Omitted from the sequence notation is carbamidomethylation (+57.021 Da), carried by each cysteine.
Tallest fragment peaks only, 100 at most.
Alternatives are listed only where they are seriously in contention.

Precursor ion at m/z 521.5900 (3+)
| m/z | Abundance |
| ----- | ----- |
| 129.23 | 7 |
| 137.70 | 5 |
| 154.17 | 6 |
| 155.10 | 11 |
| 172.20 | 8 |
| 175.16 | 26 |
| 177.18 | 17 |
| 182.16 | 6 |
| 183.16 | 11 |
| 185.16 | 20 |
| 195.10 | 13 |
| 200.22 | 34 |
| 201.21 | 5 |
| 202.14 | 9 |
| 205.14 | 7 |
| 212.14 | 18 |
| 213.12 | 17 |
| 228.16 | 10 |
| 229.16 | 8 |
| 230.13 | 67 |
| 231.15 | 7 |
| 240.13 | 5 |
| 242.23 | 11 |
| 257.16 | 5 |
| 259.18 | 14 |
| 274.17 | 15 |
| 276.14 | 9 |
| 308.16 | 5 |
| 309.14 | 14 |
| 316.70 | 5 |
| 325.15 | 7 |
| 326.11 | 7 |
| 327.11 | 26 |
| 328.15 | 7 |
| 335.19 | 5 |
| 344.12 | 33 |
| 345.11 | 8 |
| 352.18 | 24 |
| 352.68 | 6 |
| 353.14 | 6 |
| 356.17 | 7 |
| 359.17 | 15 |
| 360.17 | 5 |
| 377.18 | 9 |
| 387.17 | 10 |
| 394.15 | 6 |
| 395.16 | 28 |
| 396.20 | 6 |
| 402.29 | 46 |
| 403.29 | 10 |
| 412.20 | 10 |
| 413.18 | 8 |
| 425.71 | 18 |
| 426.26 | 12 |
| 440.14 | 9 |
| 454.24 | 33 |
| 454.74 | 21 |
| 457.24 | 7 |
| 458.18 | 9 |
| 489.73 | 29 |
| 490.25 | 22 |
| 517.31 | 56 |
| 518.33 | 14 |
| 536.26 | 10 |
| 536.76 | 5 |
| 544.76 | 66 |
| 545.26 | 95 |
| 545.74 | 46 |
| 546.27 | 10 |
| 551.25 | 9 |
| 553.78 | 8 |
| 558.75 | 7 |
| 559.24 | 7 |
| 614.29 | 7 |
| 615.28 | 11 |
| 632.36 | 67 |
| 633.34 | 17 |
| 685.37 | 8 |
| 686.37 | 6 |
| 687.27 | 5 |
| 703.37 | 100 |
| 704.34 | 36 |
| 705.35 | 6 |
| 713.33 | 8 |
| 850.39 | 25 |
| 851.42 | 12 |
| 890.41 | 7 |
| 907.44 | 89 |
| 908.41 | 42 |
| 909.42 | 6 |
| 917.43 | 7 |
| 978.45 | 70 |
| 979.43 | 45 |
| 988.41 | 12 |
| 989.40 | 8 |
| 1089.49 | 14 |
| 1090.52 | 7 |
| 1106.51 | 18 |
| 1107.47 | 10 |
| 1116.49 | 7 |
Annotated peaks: 703.37 is y6 | 907.44 is y8 | 978.45 is y9 | 230.13 is b2 | 632.36 is y5 | 517.31 is y4 | 402.29 is y3 | 979.43 is y9 M+1 | 908.41 is y8 M+1 | 704.34 is y6 M+1 | 454.24 is y8++ | 344.12 is b3 | 489.73 is y9++ | 327.11 is b3-NH3 or y9+++ | 175.16 is y1 | 850.39 is y7 | 352.18 is y6++ | 425.71 is y7++ | 212.14 is b2-H2O | 1106.51 is y10 | 633.34 is y5 M+1 | 274.17 is y2 | 518.33 is y4 M+1 | 1089.49 is y10-NH3 | 259.18 is y4++ | 851.42 is y7 M+1 | 615.28 is y5-NH3 | 1107.47 is y10 M+1 | 403.29 is y3 M+1 | 440.14 is b4-NH3 | 202.14 is a2 or y3++ | 553.78 is y10++ | 713.33 is b7 | 685.37 is y6-H2O | 1090.52 is y10-NH3 M+1 | 614.29 is y5-H2O | 326.11 is b3-H2O | 890.41 is y8-NH3 | 457.24 is b4 | 257.16 is y2-NH3 | 316.70 is y5++ | 137.70 is y2++
Peptide call: DNNIQAGFADDKVR
Estimated confidence: confident, 99%
Also possible: none
Precursor mass error: -0.2 ppm; Bond coverage: 12 of 13; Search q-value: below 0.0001; Species: Trichodesmium erythraeum; Stretches of unproven order: D1-N2

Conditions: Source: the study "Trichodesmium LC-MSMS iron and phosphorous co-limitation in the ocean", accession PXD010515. Source organism: Trichodesmium erythraeum IMS101. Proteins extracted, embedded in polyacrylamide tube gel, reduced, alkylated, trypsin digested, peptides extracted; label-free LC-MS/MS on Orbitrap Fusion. Sample details: strain: IMS101. Peptides were produced with trypsin as the protease. Data acquired on Orbitrap Fusion. Fragments were measured at unit resolution, so match them within 0.5 m/z.